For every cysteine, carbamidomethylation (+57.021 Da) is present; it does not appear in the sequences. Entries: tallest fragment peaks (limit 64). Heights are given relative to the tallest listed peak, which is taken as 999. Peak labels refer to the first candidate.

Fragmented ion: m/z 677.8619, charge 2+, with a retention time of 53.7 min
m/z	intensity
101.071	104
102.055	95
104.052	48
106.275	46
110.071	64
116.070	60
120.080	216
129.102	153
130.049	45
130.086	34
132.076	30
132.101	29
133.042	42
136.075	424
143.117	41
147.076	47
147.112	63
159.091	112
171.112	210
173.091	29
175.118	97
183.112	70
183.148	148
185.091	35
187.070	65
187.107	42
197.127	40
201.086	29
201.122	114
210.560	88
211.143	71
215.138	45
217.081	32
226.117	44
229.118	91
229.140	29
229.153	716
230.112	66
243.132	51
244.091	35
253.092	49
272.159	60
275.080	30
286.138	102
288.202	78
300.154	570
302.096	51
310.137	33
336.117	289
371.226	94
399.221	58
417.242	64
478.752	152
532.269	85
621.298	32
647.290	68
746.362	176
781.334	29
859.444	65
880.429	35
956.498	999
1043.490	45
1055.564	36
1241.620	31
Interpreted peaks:
y1: 175.118
y2: 288.202
y3: 417.242
y4: 532.269
y5: 647.290
y6: 746.362
y7: 859.444
y8: 956.498
y8++: 478.752
y9: 1055.564
y11: 1241.620
b2: 171.112
b3: 300.154
b4: 399.221
a2: 143.117
a3: 272.159
a4: 371.226
internal GEV: 286.138
imm(E): 102.055
Likeliest peptide: LGEVPIVDDELR
ID confidence: high
Monoisotopic mass: 1353.7140 Da; Mass error: -3.5 ppm; Bonds covered: 11 of 11; Residues the ladder does not order: none

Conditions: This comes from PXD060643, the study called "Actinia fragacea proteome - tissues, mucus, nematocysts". The sample originates from Actinia fragacea. Sample conditions: extract: SDT buffer protein extract, trypsin digest. Cleaved with trypsin. Spectra from Q Exactive HF, fragmentation method HCD.